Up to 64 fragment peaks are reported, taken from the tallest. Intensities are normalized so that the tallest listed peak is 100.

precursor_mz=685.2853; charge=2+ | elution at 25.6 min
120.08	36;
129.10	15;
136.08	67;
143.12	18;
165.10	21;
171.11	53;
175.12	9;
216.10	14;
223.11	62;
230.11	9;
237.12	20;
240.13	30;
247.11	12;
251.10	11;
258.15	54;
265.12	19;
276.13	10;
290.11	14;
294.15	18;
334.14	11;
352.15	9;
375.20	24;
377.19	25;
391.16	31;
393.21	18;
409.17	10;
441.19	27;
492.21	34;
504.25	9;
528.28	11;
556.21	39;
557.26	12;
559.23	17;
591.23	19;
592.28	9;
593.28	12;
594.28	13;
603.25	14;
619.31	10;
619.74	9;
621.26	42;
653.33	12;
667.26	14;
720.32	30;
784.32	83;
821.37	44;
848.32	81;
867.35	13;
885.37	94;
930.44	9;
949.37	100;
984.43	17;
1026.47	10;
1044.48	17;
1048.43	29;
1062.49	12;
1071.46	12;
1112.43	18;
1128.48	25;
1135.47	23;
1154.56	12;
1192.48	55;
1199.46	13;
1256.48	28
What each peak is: 129.10 y1-H2O, 136.08 Imm-Y, 143.12 a2, 171.11 b2, 240.13 b3-H2O, 258.15 b3, 294.15 y2, 334.14 SYT-H2O internal, 352.15 SYT internal, 377.19 y3-CH4SO, 409.17 GSYT internal, 441.19 y3, 492.21 y4-CH4SO, 504.25 b5-H2O, 556.21 y4, 591.23 y9-H2O 2+, 619.74 y10-H2O 2+, 621.26 y5-CH4SO, 784.32 y6-CH4SO, 848.32 y6, 885.37 y7-CH4SO, 949.37 y7, 1048.43 y8-CH4SO, 1112.43 y8, 1135.47 y9-CH4SO, 1192.48 y10-CH4SO, 1199.46 y9, 1256.48 y10
Ranking:
1. IGSYTYEDM[Oxidation]M[Oxidation]K	near certain
Elemental formula: C58H88N12O22S2; Calculated mass: 1368.5578 Da; Cleavages seen: 8 of 10; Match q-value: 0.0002; Protein: Porphobilinogen deaminase, chloroplastic (HEMC, Q43082); Location: 339-349; Residues whose order the peaks leave open: Y6-E7, M10-K11

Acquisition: Sample from Lathyrus oleraceus. Sample details: material: chloroplast membrane fraction; extract: sucrose gradient membrane fraction, in-gel tryptic digest. Cleaved with trypsin. Note that the instrument was Orbitrap Eclipse.